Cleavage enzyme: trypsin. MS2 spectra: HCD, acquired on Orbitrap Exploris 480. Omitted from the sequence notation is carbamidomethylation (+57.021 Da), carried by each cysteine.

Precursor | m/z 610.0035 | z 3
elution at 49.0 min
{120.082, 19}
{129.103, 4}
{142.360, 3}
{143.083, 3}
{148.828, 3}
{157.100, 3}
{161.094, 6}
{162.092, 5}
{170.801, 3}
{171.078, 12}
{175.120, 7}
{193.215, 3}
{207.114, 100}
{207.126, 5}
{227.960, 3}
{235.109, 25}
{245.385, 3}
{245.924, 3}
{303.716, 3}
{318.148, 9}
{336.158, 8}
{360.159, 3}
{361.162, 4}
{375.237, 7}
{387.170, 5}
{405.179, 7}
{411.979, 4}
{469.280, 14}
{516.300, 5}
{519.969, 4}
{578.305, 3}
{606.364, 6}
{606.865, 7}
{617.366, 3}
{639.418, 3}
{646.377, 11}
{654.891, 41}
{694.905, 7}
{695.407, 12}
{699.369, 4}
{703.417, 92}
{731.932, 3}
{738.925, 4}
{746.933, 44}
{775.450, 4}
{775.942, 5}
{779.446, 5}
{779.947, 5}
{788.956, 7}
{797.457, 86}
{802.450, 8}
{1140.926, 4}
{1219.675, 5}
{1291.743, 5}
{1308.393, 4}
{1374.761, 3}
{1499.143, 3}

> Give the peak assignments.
[(120.082, "immonium F"), (175.120, "y1"), (207.114, "a2"), (235.109, "b2"), (318.148, "b3-18"), (336.158, "b3"), (375.237, "y3"), (405.179, "b4-18"), (606.364, "y10^2"), (606.865, "y10^2+i"), (617.366, "y5"), (646.377, "y11-17^2"), (654.891, "y11^2"), (694.905, "y12-17^2"), (695.407, "y12-17^2+i"), (703.417, "y12^2"), (746.933, "y13^2"), (797.457, "y14^2"), (1291.743, "y11-17")]

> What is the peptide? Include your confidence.
- SFTSPPPREVLLEISR	99%